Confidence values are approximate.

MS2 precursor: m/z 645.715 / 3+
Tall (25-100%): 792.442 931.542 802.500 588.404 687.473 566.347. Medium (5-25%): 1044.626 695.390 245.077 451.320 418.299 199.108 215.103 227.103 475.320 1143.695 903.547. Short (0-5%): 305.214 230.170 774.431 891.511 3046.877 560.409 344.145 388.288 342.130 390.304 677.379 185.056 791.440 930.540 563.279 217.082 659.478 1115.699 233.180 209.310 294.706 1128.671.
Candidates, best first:
1. (tmtpro)-IGLVDELVPEDK(tmtpro) (very strong)
Explained intensity: 96%; From protein: Enoyl-CoA delta isomerase 1, mitochondrial (ECI1, A0A9F2R561); Position in protein: 135-146; Observed mass: 1934.123 Da; Order not fixed by the main ion series: none
Matched peaks: 792.44 y_4, 931.54 b_6, 802.50 b_5, 588.40 b_3, 687.47 b_4, 566.35 y_2, 1044.63 b_7, 695.39 y_3, 245.08 DE internal, 451.32 y_1, 418.30 b_1, 199.11 PE-28 internal, 215.10 VD internal, 227.10 PE internal, 475.32 b_2, 1143.70 b_8, 903.55 a_6, 305.21 cleaved tag, 774.43 y_4-18, 891.51 y_5, 560.41 a_3, 344.15 VDE internal, 342.13 PED internal, 390.30 a_1, 677.38 y_3-18, 217.08 DE-28 internal, 659.48 a_4, 1115.70 a_8

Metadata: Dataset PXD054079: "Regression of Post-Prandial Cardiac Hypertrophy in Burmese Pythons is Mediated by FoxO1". Sample species: Python bivittatus. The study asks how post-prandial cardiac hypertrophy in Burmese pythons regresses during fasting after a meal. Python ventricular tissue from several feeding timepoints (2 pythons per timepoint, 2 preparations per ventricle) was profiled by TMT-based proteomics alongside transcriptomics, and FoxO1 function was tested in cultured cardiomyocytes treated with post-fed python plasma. Sample conditions: material: heart ventricle tissue; mixed: pooled feeding timepoints (TMT multiplex). Cleavage enzyme: trypsin. Spectra from Q Exactive HF-X. Fragments with a clear isotope pattern were recalculated as singly charged ions.